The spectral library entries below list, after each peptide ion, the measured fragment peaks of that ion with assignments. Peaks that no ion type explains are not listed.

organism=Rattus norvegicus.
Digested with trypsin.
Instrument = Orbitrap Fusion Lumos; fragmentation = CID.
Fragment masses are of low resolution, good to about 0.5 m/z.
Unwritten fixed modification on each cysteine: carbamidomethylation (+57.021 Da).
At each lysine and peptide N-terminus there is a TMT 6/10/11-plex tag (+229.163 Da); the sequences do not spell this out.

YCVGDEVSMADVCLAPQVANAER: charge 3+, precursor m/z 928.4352
375.2(2) = y3,
442.7(3) = y8²⁺,
489.3(6) = y4,
560.3(9) = y5,
652.3(2) = b3,
659.3(4) = y6,
664.3(3) = y12²⁺,
671.2(13) = b10²⁺,
729.1(13) = b11²⁺,
778.6(41) = b12²⁺,
824.4(2) = b5,
858.5(11) = b13²⁺,
884.5(100) = y8,
885.5(33) = y8+i,
914.9(8) = b14²⁺,
941.5(3) = b15-H2O²⁺,
950.7(28) = b15²⁺,
953.4(4) = b6,
955.5(33) = y9,
956.5(12) = y9+i,
1052.5(29) = b7,
1053.5(10) = b7+i,
1068.6(8) = y10,
1069.6(3) = y10+i,
1112.5(8) = b18²⁺,
1121.6(5) = b8-H2O,
1122.5(2) = b8-H2O+i,
1139.6(5) = b8,
1140.5(2) = b8+i,
1148.3(7) = b19²⁺,
1228.6(14) = y11,
1229.7(6) = y11+i,
1240.6(3) = b21²⁺,
1252.6(2) = b9-H2O,
1253.6(1) = b9-H2O+i,
1270.6(7) = b9,
1271.6(4) = b9+i,
1341.6(6) = b10,
1342.7(3) = b10+i,
1442.7(2) = y13,
1456.7(5) = b11,
1457.6(3) = b11+i,
1555.8(9) = b12,
1556.8(7) = b12+i,
1899.9(4) = b15,
1900.8(5) = b15+i
Chance of being right: 0.99

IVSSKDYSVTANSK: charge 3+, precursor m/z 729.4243
315.3(4) = a1,
343.2(10) = b1,
376.2(5) = y1,
442.3(7) = b2,
463.3(8) = y2,
464.3(2) = y2+i,
529.4(3) = b3,
545.0(100) = b6²⁺,
560.3(2) = y3-NH3,
577.4(15) = y3,
578.3(5) = y3+i,
626.6(20) = b7²⁺,
648.4(16) = y4,
649.3(4) = y4+i,
670.1(35) = b8²⁺,
719.7(32) = b9²⁺,
723.7(36) = precursor-H2O³⁺,
749.4(26) = y5,
750.4(8) = y5+i,
761.1(12) = b10-H2O²⁺,
770.1(21) = b10²⁺,
796.7(11) = b11-H2O²⁺,
805.4(7) = b11²⁺,
829.7(7) = y11²⁺,
848.5(9) = y6,
849.6(3) = y6+i,
862.7(13) = b12²⁺,
873.2(24) = y12²⁺,
906.2(9) = b13²⁺,
922.8(48) = y13²⁺,
935.6(12) = y7,
936.7(7) = y7+i,
1088.7(3) = b6,
1089.7(2) = b6+i,
1098.6(31) = y8,
1099.6(14) = y8+i,
1213.6(3) = y9
Chance of being right: 0.99

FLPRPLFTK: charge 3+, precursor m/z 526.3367
349.2(9) = a1,
358.2(40) = y1-H2O,
372.3(100) = b4²⁺,
376.2(40) = y1,
412.2(35) = b5-NH3²⁺ or b5-H2O²⁺,
477.3(56) = y2,
490.3(86) = b2,
491.3(15) = b2+i,
520.3(35) = precursor-H2O³⁺,
544.5(31) = y7²⁺,
587.3(11) = b3,
601.0(39) = y8²⁺,
624.4(51) = y3,
625.4(12) = y3+i,
737.4(7) = y4,
834.5(77) = y5,
835.4(23) = y5+i
Chance of being right: 0.99

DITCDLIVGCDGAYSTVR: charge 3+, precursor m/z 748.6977
274.1(5) = y2,
375.2(14) = y3,
376.2(5) = y3+i,
462.3(58) = y4,
463.3(5) = y4+i,
474.2(27) = b6²⁺,
514.8(11) = y9²⁺,
543.4(27) = y10²⁺,
592.8(39) = y11²⁺,
609.0(36) = b9²⁺,
625.3(36) = y5,
626.4(4) = y5+i,
649.4(15) = y12²⁺,
696.3(10) = y6,
775.0(19) = b12²⁺,
810.4(68) = b13²⁺,
834.3(21) = b5,
868.4(22) = y8,
891.9(54) = b14²⁺,
926.6(8) = b15-H2O²⁺,
935.6(17) = b15²⁺,
947.4(41) = b6,
948.4(5) = b6+i,
1026.6(44) = b17-H2O²⁺,
1028.5(25) = y9,
1060.6(58) = b7,
1061.6(10) = b7+i,
1085.5(100) = y10,
1086.5(15) = y10+i,
1159.7(57) = b8,
1160.8(7) = b8+i,
1184.6(21) = y11,
1185.5(5) = y11+i,
1216.6(8) = b9
Chance of being right: 0.99

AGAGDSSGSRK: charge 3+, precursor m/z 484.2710
376.3(12) = y1,
425.8(100) = y6²⁺,
575.9(9) = y10²⁺,
601.3(45) = b5
Chance of being right: 0.95